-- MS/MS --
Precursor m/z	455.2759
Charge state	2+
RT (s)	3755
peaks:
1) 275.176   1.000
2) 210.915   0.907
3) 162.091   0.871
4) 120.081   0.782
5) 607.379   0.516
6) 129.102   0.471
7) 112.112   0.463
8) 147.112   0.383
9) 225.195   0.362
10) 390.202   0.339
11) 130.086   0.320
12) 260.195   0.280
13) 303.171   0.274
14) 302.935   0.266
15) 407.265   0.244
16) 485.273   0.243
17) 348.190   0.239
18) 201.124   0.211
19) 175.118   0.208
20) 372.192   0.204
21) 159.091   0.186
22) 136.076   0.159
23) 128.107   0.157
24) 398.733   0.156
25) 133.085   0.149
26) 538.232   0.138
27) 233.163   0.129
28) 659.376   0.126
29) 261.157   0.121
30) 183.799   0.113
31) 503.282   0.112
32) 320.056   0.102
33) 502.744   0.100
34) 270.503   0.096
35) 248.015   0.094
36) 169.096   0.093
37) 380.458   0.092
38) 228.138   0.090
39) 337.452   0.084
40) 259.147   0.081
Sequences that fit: {"(+26)-LYSLFLK": "80%"}
Precursor neutral mass: 908.537 Da
Identified fragments:
mz,ion
275.18,a2
120.08,imm. F
607.38,y5
129.10,y1-H2O
112.11,a1
147.11,y1
390.20,b3
130.09,y1-NH3
260.20,y2
303.17,b2
407.27,y3
485.27,b4-H2O
348.19,internal SLF
201.12,internal SL
372.19,b3-H2O
136.08,imm. Y
233.16,internal LF-CO
261.16,internal LF
503.28,b4

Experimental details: Sampled organism(s): Homo sapiens. Conditions of this sample: extract: 3-10 kDa ultrafiltration fraction. Digestion of the proteins employed trypsin. Fragmentation: HCD; instrument: Orbitrap Fusion Lumos.